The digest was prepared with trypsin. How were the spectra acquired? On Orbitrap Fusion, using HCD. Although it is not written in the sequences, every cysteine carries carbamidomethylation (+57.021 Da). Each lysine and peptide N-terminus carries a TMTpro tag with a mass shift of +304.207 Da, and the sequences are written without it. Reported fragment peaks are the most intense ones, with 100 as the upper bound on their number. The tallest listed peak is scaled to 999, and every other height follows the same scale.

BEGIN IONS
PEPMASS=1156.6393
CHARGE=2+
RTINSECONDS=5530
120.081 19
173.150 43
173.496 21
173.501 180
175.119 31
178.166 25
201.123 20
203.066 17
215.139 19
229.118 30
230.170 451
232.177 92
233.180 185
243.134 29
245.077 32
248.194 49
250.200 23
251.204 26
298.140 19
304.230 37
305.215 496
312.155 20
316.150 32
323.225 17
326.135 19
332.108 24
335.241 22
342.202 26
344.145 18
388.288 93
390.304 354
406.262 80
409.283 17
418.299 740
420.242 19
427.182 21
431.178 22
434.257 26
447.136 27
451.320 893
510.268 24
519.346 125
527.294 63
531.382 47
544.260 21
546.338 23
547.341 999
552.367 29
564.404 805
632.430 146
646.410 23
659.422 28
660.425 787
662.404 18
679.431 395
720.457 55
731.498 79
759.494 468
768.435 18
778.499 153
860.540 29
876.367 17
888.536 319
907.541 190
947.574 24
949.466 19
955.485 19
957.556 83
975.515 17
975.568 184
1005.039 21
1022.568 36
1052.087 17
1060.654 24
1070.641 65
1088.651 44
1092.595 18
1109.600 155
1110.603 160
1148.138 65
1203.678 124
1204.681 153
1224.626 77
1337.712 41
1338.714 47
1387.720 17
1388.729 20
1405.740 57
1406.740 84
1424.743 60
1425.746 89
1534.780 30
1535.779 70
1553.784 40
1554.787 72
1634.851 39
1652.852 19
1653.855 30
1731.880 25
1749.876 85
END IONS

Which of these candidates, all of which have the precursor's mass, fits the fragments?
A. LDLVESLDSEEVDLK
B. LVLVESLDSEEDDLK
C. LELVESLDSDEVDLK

LELVESLDSDEVDLK, option C. How many b and y ions match? 9 for A, 4 for B and 22 for C.

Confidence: confident
Ion assignments: 451.320 (y1), 564.404 (y2), 679.431 (y3), 778.499 (y4), 907.541 (y5), 1022.568 (y6), 1109.600 (y7), 1224.626 (y8), 1337.712 (y9), 1424.743 (y10), 1553.784 (y11), 1652.852 (y12), 418.299 (b1), 547.341 (b2), 660.425 (b3), 759.494 (b4), 888.536 (b5), 975.568 (b6), 1088.651 (b7), 1203.678 (b8), 1405.740 (b10), 1534.780 (b11), 662.404 (y3-NH3), 1406.740 (y10-H2O), 1535.779 (y11-H2O), 1634.851 (y12-H2O), 957.556 (b6-H2O), 1070.641 (b7-H2O), 1387.720 (b10-H2O), 390.304 (a1), 519.346 (a2), 632.430 (a3), 731.498 (a4), 860.540 (a5), 947.574 (a6), 1060.654 (a7), 201.123 (internal SL), 203.066 (internal DS), 215.139 (internal EL-CO), 229.118 (internal VE), 243.134 (internal EL), 245.077 (internal DE), 298.140 (internal VES-H2O), 316.150 (internal VES), 326.135 (internal DEV-H2O), 332.108 (internal SDE), 342.202 (internal ELV), 344.145 (internal DEV), 431.178 (internal LDSD), 447.136 (internal DSDE), 305.215 (cleaved tag), 1110.603 (y7 iso1), 1204.681 (b8 iso1), 1338.714 (y9 iso1), 1388.729 (b10-H2O iso1), 1425.746 (y10 iso1), 1554.787 (y11 iso1), 1653.855 (y12 iso1)